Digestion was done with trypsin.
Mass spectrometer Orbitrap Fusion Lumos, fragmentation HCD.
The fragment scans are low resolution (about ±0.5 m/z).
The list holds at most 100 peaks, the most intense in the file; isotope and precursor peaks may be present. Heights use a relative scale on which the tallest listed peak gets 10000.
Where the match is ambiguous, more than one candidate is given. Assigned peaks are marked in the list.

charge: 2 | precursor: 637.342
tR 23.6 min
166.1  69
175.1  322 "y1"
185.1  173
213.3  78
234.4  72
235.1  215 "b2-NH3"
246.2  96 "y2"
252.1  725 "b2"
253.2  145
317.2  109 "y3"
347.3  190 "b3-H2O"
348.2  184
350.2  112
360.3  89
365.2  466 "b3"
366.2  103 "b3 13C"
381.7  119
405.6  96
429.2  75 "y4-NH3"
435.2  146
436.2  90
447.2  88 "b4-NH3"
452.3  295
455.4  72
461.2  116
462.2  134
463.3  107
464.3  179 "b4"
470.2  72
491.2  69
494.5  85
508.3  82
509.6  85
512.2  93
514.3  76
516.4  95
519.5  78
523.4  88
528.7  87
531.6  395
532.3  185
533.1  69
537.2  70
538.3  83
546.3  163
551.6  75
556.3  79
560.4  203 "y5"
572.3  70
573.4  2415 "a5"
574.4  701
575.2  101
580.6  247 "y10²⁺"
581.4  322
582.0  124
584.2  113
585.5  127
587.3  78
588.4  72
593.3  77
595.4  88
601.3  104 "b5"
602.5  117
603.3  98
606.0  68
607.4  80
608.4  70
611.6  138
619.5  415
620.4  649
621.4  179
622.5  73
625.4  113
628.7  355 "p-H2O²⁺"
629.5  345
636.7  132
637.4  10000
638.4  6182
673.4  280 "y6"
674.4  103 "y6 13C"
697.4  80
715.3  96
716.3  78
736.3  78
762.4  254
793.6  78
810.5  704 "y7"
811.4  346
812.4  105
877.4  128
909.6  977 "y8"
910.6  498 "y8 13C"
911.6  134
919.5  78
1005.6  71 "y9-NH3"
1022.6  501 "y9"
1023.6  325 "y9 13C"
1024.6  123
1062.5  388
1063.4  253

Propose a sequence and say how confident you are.
NHIVHLNEAAR
Probability: 99%

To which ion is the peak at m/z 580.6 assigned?
For m/z 580.6, the assignment is y10²⁺: the last 10 residues (HIVHLNEAAR), charge 2+.

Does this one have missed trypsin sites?
No missed cleavages.